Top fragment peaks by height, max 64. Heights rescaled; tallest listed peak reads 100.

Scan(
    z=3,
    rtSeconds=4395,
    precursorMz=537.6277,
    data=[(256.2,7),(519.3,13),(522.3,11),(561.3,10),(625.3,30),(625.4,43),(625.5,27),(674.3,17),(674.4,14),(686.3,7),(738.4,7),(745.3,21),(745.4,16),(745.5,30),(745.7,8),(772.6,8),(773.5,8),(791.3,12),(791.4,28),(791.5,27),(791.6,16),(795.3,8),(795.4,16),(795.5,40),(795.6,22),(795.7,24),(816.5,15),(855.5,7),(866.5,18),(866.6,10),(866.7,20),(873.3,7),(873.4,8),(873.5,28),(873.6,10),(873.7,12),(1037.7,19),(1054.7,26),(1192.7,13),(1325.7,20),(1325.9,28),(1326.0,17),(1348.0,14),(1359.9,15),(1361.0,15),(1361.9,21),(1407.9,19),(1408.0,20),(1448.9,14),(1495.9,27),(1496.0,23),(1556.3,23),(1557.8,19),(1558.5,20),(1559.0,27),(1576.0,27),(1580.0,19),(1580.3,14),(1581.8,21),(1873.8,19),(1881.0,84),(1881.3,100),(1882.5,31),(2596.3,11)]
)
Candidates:
1. (cam)-TGITMLAAGIGNIHGK (confidence 0.35)
Annotation: 522.3 = b11 2+, 561.3 = b5, 625.4 = y6, 674.3 = b6, 738.4 = y7, 745.5 = b7, 795.5 = y8, 816.5 = b8, 855.5 = b9-H2O, 866.7 = y9, 873.5 = b9, 1408.0 = b14

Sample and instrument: The study covers Mycoplasmoides genitalium G37 and Mycoplasma mycoides subsp. capri str. GM12. Recorded for this sample: strain: JCVI-Syn3A; material: membrane-enriched cell fraction; genotype: synthetic minimal genome; medium: SP4 medium with 3 mg/mL maltose; time: stationary phase; extract: trypsin/Lys-C digest, C18 cleanup. Proteins were cut into peptides with trypsin. The instrument was LTQ Orbitrap Velos Pro. Low-resolution MS/MS; allow 0.5 m/z on fragment masses.